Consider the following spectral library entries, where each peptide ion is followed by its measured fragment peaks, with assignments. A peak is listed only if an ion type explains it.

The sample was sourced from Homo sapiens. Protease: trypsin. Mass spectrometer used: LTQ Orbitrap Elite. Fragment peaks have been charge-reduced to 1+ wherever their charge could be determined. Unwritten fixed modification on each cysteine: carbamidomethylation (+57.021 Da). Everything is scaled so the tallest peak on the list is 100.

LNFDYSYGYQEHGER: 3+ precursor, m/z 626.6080
-----
(120.081, 33) immonium F
(136.076, 75) immonium Y
(228.135, 59) b2
(488.208, 31) y8^2
(498.248, 22) y4
(569.754, 30) y9^2
(613.272, 39) y10^2
(694.796, 28) y11^2
(695.291, 37) y11^2 13C
(752.325, 21) y12^2
(755.350, 24) y6
(975.428, 40) y8
(1138.497, 100) y9
-----
Reliability: confident

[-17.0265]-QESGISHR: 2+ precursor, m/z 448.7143
-----
(110.072, 5) immonium H
(175.119, 22) y1
(213.088, 5) a2
(241.081, 9) b2
(256.652, 6) y4^2
(310.104, 10) b3-18
(312.178, 15) y2
(328.114, 7) b3
(367.124, 13) b4-18
(385.134, 16) b4
(399.210, 100) y3
(512.296, 13) y4
(569.316, 35) y5
(656.347, 56) y6
-----
Reliability: confident

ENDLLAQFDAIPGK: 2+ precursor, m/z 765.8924
-----
(120.082, 9) immonium F
(147.114, 9) y1
(204.135, 11) y2
(226.083, 8) b2-18
(301.187, 100) y3
(341.109, 20) b3-18
(359.121, 23) b3
(454.197, 7) b4-18
(472.204, 9) b4
(946.504, 21) y9
(1059.600, 13) y10
-----
Reliability: confident

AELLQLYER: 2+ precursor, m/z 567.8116
-----
(136.076, 17) immonium Y
(173.092, 42) a2
(175.119, 26) y1
(201.086, 81) b2
(314.171, 33) b3
(467.222, 15) y3
(580.308, 36) y4
(708.370, 100) y5
(821.454, 76) y6
(934.533, 22) y7
-----
Reliability: confident